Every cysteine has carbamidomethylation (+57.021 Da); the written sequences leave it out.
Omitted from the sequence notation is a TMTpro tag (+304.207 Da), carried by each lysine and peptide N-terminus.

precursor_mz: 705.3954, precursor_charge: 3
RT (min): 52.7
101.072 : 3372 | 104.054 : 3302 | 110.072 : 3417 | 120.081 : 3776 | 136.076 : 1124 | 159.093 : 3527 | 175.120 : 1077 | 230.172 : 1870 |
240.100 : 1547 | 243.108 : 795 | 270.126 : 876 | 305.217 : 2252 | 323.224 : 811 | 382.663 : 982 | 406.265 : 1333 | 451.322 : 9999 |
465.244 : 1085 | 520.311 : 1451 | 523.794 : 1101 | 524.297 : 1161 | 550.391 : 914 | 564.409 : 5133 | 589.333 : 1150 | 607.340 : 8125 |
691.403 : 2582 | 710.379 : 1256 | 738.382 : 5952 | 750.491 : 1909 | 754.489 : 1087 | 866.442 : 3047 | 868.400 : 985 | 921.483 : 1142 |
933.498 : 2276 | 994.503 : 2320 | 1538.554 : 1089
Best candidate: TNSMQQLEQWIK
ID confidence: very high
Mods: only the fixed ones
Elemental formula: C81[13C]14H154N20[15N]4O27S
Monoisotopic mass: 2113.1487 Da
Explained intensity: 63%
Bonds covered: 9 of 11
Taxon: Mus musculus
Order not shown by the fragments: L7-Q9
What each peak is:
- immonium Q, 101.07
- immonium M, 104.05
- immonium W, 159.09
- tag ion, 305.22
- b1, 406.27
- y1, 451.32
- b2, 520.31
- y2, 564.41
- b3-H2O, 589.33
- b3, 607.34
- b4, 738.38
- y3, 750.49
- b5, 866.44
- b6, 994.50

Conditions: Organism: Mus musculus. Experimental condition: material: medial prefrontal cortex. enzyme=trypsin. MS used: Orbitrap Fusion Lumos.